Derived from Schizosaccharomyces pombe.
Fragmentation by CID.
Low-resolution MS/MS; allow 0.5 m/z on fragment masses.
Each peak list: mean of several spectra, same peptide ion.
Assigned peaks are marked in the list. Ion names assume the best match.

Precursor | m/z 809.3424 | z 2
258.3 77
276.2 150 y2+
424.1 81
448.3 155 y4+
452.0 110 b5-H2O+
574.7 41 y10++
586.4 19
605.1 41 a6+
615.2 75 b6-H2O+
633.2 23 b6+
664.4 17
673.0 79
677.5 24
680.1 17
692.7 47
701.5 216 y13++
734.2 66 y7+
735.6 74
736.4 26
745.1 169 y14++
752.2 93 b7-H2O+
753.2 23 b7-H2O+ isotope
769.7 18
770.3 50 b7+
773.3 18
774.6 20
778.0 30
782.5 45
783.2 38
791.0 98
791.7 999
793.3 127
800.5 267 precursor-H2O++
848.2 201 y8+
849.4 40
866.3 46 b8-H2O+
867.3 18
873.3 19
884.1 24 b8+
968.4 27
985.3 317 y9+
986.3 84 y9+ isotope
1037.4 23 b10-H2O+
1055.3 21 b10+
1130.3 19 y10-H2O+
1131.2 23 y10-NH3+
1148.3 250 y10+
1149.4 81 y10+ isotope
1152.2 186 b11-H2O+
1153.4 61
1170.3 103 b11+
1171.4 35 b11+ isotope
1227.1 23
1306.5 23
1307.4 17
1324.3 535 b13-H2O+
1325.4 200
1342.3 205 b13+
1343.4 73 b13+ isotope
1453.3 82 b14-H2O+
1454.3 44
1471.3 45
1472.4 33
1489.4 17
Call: ESGPVYHNGNDGDEK
Certainty: 0.99
Modified residues: none; Matched intensity: 61%; Bonds covered: 9 of 14; Protein: Lactoylglutathione lyase (glo1, Q09751); Protein positions: 233-247; Species: Schizosaccharomyces pombe